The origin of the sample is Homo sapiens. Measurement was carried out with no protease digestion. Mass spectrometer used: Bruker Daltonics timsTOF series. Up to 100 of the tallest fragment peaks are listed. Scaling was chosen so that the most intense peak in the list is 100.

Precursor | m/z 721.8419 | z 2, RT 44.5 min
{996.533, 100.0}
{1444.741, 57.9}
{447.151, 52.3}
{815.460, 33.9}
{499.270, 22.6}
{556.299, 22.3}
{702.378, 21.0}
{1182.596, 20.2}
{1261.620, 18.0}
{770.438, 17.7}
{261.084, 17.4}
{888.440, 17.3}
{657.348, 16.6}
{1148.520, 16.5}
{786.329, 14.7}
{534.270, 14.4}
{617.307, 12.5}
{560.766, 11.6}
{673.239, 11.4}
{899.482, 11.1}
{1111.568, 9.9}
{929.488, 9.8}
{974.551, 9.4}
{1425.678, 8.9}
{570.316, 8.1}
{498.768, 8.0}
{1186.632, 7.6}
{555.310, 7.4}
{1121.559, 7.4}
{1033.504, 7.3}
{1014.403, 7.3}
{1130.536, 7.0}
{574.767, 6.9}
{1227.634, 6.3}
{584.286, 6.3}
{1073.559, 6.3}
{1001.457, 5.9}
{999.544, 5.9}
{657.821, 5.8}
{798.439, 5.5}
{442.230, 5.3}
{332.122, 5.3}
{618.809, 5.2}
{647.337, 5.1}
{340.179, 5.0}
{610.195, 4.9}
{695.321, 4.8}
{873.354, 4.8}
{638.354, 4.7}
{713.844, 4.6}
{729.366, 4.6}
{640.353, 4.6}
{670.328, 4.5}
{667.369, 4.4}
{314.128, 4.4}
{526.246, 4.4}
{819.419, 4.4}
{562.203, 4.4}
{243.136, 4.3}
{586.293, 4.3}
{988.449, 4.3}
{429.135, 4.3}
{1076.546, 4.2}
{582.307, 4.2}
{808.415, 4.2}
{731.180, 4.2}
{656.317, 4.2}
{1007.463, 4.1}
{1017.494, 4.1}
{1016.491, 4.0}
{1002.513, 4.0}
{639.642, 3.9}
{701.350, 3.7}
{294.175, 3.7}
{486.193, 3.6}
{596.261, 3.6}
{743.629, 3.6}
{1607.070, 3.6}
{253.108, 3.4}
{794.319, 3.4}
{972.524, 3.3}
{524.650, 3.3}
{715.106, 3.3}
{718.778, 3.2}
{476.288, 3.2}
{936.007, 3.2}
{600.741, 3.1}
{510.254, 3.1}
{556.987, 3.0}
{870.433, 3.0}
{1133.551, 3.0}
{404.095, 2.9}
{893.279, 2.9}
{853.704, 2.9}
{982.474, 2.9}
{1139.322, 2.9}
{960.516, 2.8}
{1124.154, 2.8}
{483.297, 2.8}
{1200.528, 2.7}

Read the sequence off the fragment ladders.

The precursor ion at m/z 721.8419 carries charge 2+, so its neutral mass is 1441.669 Da.

y ions read from the C-terminal end; the starting point is water plus a proton (19.018):
y(n) 442.230: +423.212 = a stretch of undetermined residues
y(n) 570.316: +128.086 = K
y(n) 657.348: +87.032 = S
y(n) 770.438: +113.090 = L/I
y(n) 899.482: +129.044 = E
y(n) 996.533: +97.051 = P
y(n) 1111.568: +115.035 = D
y(n) 1182.596: +71.028 = A
Step from the last y ion to MH+: 260.08 = a gap that may be E + M (this step gives no order)

Starting from a proton (1.007), the b series reads from the N-terminus:
b2 261.084: +260.077 = a gap that may be E + M (this step gives no order)
b3 332.122: +71.038 = A
b4 447.151: +115.029 = D
b6 673.239: +226.088 = a gap that may be E + P (this step gives no order)
b7 786.329: +113.090 = L/I
b8 873.354: +87.025 = S
b9 1001.457: +128.103 = K
b10 1148.520: +147.063 = F
b11 1261.620: +113.100 = L/I
How far from the last b ion to MH+ minus water? 163.05 = Y

These steps get as far as [260.077]ADPELSKFLY, leaving the gaps open. L is written for L/I.

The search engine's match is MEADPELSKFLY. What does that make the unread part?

ME accounts for the 260.077 gap (calc. 260.083).
The peptide's calculated mass is 1441.680 Da.

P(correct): 99%
Explained peaks:
int. EL: 243.136
b2: 261.084
b3: 332.122
int. PEL: 340.179
b4-H2O: 429.135
y3: 442.230
b4: 447.151
int. LSKF: 476.288
y8++: 498.768
int. PELSK: 555.310
y9++: 556.299
y4: 570.316
b10++: 574.767
y11-H2O++: 647.337
y11++: 656.317
y5: 657.348
b6: 673.239
int. PELSKF: 702.378
y6: 770.438
b7: 786.329
b8: 873.354
y7: 899.482
y8: 996.533
b9: 1001.457
y9: 1111.568
b10-H2O: 1130.536
b10: 1148.520
y10: 1182.596
b11: 1261.620